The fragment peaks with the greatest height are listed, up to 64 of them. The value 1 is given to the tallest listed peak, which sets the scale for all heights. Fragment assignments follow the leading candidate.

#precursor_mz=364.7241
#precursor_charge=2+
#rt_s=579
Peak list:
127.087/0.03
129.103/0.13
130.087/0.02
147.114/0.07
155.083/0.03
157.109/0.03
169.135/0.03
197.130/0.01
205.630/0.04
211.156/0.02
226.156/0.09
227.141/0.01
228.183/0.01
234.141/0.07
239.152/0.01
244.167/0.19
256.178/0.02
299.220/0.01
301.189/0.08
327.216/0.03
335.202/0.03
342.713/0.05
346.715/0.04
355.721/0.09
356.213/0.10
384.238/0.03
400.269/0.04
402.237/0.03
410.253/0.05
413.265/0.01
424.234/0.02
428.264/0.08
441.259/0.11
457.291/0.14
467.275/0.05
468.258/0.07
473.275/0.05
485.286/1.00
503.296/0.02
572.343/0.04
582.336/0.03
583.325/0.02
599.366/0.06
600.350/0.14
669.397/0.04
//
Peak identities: 485.29: b5+, 244.17: y2+, 457.29: a5+, 129.10: y1-H2O+, 356.21: p-NH3++, 226.16: y2-H2O+, 355.72: p-H2O++, 301.19: y3+, 428.26: b4+, 468.26: b5-NH3+, 234.14: b5-H2O++, 147.11: y1+, 467.28: b5-H2O+, 410.25: b4-H2O+, 473.28: y5+, 400.27: a4+, 572.34: y6+, 205.63: b4-H2O++, 155.08: internal GP, 327.22: b3+, 402.24: y4+, 582.34: b6+, 127.09: internal GP-CO, 130.09: y1-NH3+, 256.18: b2+, 227.14: y2-NH3+, 299.22: a3+, 239.15: b2-NH3+, 228.18: a2+
Peptide matches:
1. RVATGPK (99%)
Molecular formula: C31H57N11O9; Calculated mass: 727.4341 Da; Bond coverage: 6 of 6; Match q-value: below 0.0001; Protein: 40S ribosomal protein S4 (LOC113495374, A0A7E5VNH5); Organism: Trichoplusia ni; Order taken from the database: none

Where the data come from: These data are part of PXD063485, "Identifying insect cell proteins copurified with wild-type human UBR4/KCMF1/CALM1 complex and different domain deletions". The sample was taken from Trichoplusia ni. Cleavage enzyme: trypsin. Instrument used: Orbitrap Exploris 480. Fragmentation used: HCD.